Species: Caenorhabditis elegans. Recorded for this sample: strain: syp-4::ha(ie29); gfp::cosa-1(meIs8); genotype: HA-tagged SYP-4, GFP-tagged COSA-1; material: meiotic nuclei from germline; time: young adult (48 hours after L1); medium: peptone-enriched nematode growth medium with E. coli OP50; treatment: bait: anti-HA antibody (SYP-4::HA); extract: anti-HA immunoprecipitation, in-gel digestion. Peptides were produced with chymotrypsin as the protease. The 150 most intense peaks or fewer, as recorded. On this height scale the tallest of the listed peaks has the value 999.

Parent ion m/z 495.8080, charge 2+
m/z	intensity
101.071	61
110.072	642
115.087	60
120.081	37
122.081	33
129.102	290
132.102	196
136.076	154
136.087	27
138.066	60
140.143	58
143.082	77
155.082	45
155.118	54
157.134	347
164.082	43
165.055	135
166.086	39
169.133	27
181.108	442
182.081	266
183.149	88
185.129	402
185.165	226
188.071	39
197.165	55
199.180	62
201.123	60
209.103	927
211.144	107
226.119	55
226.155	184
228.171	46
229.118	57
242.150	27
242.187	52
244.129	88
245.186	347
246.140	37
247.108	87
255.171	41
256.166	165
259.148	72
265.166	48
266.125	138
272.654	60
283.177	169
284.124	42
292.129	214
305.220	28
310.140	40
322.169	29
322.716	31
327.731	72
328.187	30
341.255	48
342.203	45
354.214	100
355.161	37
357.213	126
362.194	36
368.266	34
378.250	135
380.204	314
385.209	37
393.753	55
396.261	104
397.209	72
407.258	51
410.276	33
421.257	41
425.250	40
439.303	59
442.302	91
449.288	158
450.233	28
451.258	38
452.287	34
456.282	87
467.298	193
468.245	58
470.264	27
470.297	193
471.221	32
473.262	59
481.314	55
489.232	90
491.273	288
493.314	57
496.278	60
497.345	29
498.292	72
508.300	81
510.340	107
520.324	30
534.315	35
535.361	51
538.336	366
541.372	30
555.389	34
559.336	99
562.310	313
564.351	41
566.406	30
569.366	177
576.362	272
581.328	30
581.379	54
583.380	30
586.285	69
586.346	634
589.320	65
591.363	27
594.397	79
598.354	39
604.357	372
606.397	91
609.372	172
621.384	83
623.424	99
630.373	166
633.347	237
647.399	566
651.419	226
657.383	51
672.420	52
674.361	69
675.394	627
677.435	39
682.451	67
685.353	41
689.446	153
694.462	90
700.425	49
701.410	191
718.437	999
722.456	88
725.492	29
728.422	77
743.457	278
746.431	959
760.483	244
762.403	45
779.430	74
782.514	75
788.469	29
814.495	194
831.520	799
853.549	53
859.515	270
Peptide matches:
1. HAGPKLAALL: 0.99
Molecular formula: C46H79N13O11
Precursor mass error: -0.8 ppm
Bonds covered: 8 of 9
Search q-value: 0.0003
From protein: Probable delta-1-pyrroline-5-carboxylate synthase (alh-13, P54889)
Protein positions: 641-650
Organism: Caenorhabditis elegans
Measured neutral mass: 989.601 Da
Identified fragments:
- y1, 132.102
- y2, 245.186
- y7, 725.492
- y8, 782.514
- y9, 853.549
- b2, 209.103
- b3, 266.125
- b5, 491.273
- b5^2, 246.140
- b6, 604.357
- b7, 675.394
- b8, 746.431
- b9, 859.515
- b5-H2O, 473.262
- b6-H2O, 586.346
- b7-H2O, 657.383
- b8-H2O, 728.422
- b9-H2O^2, 421.257
- a2, 181.108
- a6, 576.362
- a7, 647.399
- a8, 718.437
- a9, 831.520
- internal AGP, 226.119
- internal LAA, 256.166
- internal GPK, 283.177
- internal AGPK, 354.214
- internal GPKL, 396.261
- internal PKLA, 410.276
- internal PKLAA, 481.314
- internal PKLAAL, 594.397
- imm. H, 110.072